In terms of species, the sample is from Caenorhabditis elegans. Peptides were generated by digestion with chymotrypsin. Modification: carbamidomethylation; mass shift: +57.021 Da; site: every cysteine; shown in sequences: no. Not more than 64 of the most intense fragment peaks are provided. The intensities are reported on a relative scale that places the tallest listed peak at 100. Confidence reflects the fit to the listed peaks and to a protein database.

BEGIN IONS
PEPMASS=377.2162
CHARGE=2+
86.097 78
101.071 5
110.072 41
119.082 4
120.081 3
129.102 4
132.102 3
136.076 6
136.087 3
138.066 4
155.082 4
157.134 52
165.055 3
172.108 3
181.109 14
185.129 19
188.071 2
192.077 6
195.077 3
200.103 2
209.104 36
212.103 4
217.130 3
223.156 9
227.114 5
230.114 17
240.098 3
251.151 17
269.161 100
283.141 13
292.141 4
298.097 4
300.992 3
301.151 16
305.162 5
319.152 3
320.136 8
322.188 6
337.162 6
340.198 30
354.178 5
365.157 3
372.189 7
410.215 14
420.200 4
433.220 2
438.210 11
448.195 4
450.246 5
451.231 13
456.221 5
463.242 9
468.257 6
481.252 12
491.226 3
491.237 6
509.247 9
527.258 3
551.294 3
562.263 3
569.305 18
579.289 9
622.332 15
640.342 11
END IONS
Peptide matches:
- LATQAHL [near certain]
Mods: none | Chemical formula: C33H56N10O10 | Monoisotopic mass: 752.4181 Da | Precursor error: -0.3 ppm | Intensity explained: 75% | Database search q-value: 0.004 | Organism: Caenorhabditis elegans | Precursor neutral mass: 752.418 Da | Order not shown by the fragments: none
What each peak is: imm L/I 86.10, imm Q 101.07, imm H 110.07, y1 132.10, a2 157.13, int QA-CO 172.11, int AH-CO 181.11, b2 185.13, int QA 200.10, int AH 209.10, int TQ-H2O 212.10, int TQ 230.11, y2-H2O 251.15, y2 269.16, int ATQ-H2O 283.14, int ATQ 301.15, y3-H2O 322.19, int QAH 337.16, y3 340.20, int ATQA 372.19, int TQAH 438.21, y4-H2O 450.25, y4-NH3 451.23, y4 468.26, y5-H2O 551.29, y5 569.31, b6 622.33, y6 640.34